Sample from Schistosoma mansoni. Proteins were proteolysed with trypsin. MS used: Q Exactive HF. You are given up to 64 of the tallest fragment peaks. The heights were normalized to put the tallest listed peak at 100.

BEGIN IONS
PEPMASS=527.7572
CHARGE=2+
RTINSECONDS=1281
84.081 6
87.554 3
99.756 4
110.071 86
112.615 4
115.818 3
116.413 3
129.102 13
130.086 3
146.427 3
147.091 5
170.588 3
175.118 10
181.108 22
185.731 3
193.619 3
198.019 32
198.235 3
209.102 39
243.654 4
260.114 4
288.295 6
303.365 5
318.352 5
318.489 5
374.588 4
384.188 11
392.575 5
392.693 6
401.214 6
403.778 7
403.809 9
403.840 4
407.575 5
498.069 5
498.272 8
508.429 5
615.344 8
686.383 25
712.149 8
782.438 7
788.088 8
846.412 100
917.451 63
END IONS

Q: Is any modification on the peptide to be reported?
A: Yes, namely carbamidomethylation on C3.

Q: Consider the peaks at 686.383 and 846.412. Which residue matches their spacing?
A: Here the gap is 160.029, a match for cysteine (C) with carbamidomethylation with its residue mass of 160.031.

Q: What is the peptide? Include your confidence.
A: HAC[+57.0215]ATLPER (99%)

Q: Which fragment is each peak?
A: {"175.118": "y1", "401.214": "y3", "615.344": "y5", "686.383": "y6", "846.412": "y7", "917.451": "y8", "209.102": "b2", "384.188": "y3-17", "181.108": "a2", "110.071": "imm. H"}

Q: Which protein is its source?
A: Putative tetratricopeptide protein (G4VA50), residues 179 to 187.

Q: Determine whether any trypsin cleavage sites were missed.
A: No missed cleavages.